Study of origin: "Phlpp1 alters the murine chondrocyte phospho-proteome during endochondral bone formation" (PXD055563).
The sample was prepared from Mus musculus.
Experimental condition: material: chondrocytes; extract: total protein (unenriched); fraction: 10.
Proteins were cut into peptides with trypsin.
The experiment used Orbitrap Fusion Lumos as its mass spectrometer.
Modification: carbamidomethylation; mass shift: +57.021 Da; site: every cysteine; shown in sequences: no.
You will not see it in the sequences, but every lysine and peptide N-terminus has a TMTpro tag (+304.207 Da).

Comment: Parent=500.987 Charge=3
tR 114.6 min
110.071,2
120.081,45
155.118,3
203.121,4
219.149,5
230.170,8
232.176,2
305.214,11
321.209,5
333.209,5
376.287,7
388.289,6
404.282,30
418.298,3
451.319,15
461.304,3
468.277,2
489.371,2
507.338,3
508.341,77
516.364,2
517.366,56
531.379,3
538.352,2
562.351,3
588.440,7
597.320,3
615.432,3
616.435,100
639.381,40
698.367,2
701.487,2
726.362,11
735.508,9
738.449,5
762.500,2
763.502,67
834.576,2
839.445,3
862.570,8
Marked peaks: 120.081 [F immonium] | 305.214 [tag ion] | 376.287 [a1+] | 404.282 [b1+] | 451.319 [y1+] | 489.371 [a2+] | 508.341 [y2+] | 517.366 [b2+] | 588.440 [a3+] | 616.435 [b3+] | 639.381 [y3+] | 735.508 [a4+] | 738.449 [y4+] | 763.502 [b4+] | 834.576 [a5+] | 862.570 [b5+]
Ranking:
  VLVFVMGK, 0.99
Chemical formula: C59[13C]14H123N11[15N]4O15S
Calculated monoisotopic mass: 1499.9395 Da
Bonds covered: 7 of 7
Protein: Profilin-2 (Pfn2, Q9JJV2)
Position in protein: 109-116
Taxon: Mus musculus
Order not fixed by the main ion series: none